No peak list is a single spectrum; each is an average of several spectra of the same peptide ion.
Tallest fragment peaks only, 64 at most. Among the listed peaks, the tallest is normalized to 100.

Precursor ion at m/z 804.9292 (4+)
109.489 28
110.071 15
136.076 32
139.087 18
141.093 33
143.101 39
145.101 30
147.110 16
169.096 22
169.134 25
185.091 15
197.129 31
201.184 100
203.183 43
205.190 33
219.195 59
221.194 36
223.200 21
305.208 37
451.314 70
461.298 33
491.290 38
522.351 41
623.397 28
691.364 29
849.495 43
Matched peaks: 451.314 = y1 +K[iTRAQ8plex], 522.351 = y2 +A, 623.397 = y3 +T, 849.495 = y5 +PE, 491.290 = b1 +[iTRAQ8plex]-W, 691.364 = b3 +AE, 305.208 = tag ion
Proposed peptides: {"[iTRAQ8plex]-WAENFC[Carbamidomethyl]NDPAVK[iTRAQ8plex]PVMPETAK[iTRAQ8plex]": "90%"}
Calculated mass: 3215.6876 Da
Protein's organism: Arabidopsis thaliana

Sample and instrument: The sample derives from Arabidopsis thaliana. The fragmentation method was HCD.